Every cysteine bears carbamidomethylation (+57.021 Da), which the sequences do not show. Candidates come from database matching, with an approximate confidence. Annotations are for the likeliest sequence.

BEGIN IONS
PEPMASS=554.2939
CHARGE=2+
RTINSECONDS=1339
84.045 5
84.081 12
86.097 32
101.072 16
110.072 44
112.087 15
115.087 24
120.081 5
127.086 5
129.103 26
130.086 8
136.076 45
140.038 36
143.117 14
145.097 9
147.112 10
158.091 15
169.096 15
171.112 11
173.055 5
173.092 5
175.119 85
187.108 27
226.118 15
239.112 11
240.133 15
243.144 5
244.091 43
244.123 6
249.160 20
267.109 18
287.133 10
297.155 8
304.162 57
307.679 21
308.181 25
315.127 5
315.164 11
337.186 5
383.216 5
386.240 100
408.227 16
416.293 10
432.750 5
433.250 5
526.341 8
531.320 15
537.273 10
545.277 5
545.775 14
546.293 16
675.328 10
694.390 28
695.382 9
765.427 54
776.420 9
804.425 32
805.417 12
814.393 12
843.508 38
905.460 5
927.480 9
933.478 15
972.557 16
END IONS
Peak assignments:
y1: 175.12
y3: 416.29
y4: 531.32
y5: 694.39
y6: 765.43
y6 2+: 383.22
y7 2+: 432.75
b2: 173.06
b3: 244.09
b9: 933.48
y1-NH3: 158.09
parent-NH3 2+: 545.78
K-NH3 immonium: 84.08
L/I immonium: 86.10
R-NH3 immonium: 112.09
Y immonium: 136.08
y7 2+ M+1: 433.25
Best hit: GDAVAYDLKR
Chance of being right: 0.95
Runners-up: -
Elemental formula: C48H78N14O16
Precursor mass error: +1.1 ppm
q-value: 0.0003
From protein: Haloacid dehalogenase (FRAAL6699, Q0RB66)
Order not shown by the fragments: G1-D2, L8-K9

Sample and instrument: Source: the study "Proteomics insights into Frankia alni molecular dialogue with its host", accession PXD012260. The sample under study is from Frankia alni ACN14a. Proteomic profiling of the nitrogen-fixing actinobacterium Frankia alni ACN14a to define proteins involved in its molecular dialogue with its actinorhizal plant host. Conditions of this sample: strain: ACN14a. Proteolytic enzyme: trypsin. The mass spectrometer was Q Exactive.